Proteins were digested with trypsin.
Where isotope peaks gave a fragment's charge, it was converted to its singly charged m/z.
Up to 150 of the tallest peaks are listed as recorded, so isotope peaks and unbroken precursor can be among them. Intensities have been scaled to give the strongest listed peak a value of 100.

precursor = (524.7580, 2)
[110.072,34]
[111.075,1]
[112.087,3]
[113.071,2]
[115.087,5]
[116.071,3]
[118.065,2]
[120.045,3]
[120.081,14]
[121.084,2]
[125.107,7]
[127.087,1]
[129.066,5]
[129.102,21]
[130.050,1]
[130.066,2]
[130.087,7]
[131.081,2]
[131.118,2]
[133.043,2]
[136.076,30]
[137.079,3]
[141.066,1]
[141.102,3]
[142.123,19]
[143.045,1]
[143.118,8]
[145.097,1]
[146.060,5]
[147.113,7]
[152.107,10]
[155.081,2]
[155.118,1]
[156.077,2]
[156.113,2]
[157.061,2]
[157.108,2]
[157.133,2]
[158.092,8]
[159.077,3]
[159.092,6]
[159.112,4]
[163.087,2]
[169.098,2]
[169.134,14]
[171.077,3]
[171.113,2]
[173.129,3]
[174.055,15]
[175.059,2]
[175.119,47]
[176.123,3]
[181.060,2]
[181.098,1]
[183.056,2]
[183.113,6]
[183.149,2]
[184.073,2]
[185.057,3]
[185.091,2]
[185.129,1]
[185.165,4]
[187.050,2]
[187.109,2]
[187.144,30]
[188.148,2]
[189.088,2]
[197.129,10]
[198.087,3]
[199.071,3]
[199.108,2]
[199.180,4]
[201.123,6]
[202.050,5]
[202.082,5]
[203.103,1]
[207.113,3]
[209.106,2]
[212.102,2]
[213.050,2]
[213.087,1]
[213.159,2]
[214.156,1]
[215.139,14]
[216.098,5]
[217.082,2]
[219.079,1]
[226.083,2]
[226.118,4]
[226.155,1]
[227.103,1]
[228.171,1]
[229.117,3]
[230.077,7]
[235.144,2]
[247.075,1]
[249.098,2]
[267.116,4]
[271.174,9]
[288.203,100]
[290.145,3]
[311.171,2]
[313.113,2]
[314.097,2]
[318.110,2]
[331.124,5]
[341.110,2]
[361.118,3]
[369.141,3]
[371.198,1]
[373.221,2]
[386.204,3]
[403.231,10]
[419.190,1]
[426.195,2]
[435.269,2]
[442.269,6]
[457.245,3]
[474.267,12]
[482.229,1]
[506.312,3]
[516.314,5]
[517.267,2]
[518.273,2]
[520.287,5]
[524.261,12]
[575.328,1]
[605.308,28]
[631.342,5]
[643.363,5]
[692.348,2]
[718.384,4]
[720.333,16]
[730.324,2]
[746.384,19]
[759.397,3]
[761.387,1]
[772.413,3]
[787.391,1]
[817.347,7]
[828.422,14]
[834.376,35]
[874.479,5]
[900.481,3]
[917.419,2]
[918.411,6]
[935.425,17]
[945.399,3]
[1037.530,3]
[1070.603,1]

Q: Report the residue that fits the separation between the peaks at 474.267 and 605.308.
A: That is a gap of 131.041, so it matches methionine (M) (residue mass 131.040).

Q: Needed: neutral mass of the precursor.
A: The value is 1047.501 Da, the product of (m/z − 1.00728) and 2.

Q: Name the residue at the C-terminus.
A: Arginine (R)

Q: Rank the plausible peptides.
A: LTNDMADLR
Estimated confidence: firm
Could also be: -

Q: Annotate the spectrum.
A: 112.087 imm(R-17) | 157.108 y1-18 | 158.092 y1-17 | 175.119 y1 | 176.123 y1+i | 187.144 a2 | 188.148 a2+i | 197.129 b2-18 | 198.087 internal TN-18 | 201.123 internal DL-28 | 202.082 internal ND-28 | 215.139 b2 | 216.098 internal TN | 219.079 internal DM-28 | 229.117 internal DL | 230.077 internal ND | 247.075 internal DM | 271.174 y2-17 | 288.203 y2 | 311.171 b3-18 | 313.113 internal TND-18 | 318.110 internal DMA | 331.124 internal TND | 361.118 internal NDM | 386.204 y3-17 | 403.231 y3 | 426.195 b4-18 | 457.245 y4-17 | 474.267 y4 | 605.308 y5 | 720.333 y6 | 817.347 y7-17 | 834.376 y7 | 917.419 y8-18 | 935.425 y8

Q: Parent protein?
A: Unconventional myosin-XVIIIa isoform X1 (LOC118274585, A0A9R0EVQ0, Spodoptera frugiperda), residues 1597 to 1605 (shared; other genes: 2).